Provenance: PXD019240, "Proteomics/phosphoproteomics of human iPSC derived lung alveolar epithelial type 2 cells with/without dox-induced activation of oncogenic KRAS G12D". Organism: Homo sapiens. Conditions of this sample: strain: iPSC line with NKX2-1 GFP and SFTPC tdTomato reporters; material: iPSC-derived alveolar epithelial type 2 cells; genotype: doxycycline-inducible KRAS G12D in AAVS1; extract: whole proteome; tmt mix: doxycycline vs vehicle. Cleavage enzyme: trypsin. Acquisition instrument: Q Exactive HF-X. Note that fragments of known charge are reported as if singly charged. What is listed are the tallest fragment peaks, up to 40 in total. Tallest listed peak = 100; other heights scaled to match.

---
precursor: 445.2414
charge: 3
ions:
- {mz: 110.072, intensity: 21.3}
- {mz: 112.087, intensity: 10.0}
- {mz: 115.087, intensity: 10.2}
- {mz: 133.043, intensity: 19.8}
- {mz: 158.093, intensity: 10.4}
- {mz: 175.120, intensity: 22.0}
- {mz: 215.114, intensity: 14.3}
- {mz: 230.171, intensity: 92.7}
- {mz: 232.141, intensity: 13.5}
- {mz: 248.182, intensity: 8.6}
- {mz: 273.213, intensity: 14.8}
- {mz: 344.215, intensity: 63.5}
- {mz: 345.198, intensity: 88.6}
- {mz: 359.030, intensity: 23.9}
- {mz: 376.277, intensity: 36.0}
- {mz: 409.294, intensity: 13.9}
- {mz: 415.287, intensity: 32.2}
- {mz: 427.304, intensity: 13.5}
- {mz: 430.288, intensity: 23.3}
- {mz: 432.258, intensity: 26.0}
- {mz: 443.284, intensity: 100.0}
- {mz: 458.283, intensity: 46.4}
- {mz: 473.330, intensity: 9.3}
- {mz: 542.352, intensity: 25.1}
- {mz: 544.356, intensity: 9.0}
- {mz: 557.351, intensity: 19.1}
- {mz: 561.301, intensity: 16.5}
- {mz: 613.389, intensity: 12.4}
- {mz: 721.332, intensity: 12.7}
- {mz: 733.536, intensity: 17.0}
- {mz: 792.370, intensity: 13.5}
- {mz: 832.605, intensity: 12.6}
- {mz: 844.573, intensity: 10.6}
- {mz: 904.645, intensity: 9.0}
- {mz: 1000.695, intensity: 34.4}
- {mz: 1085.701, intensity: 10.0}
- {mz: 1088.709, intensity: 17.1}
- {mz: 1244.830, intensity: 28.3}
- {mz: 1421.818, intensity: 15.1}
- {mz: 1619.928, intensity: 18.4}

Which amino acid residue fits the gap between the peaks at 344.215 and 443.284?
The spacing of 99.069 matches valine (V), whose residue mass is 99.068.

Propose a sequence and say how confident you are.
[TMT6plex]-NVVAC[Carbamidomethyl]ESIGR - 99%

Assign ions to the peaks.
112.087 (imm(R-NH3)) | 133.043 (imm(C(cam))) | 158.093 (y1-NH3) | 175.120 (y1) | 215.114 (y2-NH3) | 230.171 (cleaved tag) | 232.141 (y2) | 344.215 (b1) | 415.287 (a2) | 432.258 (y4) | 443.284 (b2) | 542.352 (b3) | 561.301 (y5) | 613.389 (b4) | 721.332 (y6) | 792.370 (y7)

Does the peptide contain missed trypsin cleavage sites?
None present.

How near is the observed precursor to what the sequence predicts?
Taking 445.2414 as the calculated m/z, the error equals +0.1 ppm.